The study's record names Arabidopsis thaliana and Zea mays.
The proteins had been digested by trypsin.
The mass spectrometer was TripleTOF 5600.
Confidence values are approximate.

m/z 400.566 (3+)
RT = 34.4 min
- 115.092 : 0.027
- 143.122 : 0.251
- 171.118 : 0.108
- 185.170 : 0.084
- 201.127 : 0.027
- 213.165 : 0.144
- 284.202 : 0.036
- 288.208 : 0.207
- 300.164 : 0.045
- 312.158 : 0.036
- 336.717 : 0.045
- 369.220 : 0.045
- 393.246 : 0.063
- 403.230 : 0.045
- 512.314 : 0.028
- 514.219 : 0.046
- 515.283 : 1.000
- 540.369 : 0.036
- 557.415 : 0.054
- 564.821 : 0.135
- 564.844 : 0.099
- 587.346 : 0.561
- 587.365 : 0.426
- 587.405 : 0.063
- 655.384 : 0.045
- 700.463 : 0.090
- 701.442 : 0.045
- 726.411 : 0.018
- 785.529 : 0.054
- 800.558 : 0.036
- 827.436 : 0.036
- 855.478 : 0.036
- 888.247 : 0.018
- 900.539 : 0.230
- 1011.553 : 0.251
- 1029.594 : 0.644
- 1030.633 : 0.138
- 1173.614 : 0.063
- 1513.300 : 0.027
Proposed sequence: AVEDIDRILR - almost certain, 99%
PTMs: none; Molecular formula: C51H90N16O17; Theoretical neutral mass: 1198.6670 Da; Backbone bonds with an ion: 7 of 9; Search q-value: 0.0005
Explained peaks: 515.283 is y8++; 1029.594 is y8; 1011.553 is y8-H2O; 143.122 is a2; 900.539 is y7; 288.208 is y2; 564.821 is y9++; 171.118 is b2; 393.246 is y6++; 785.529 is y6; 557.415 is y4; 300.164 is b3; 336.717 is y5++; 655.384 is y5-NH3; 540.369 is y4-NH3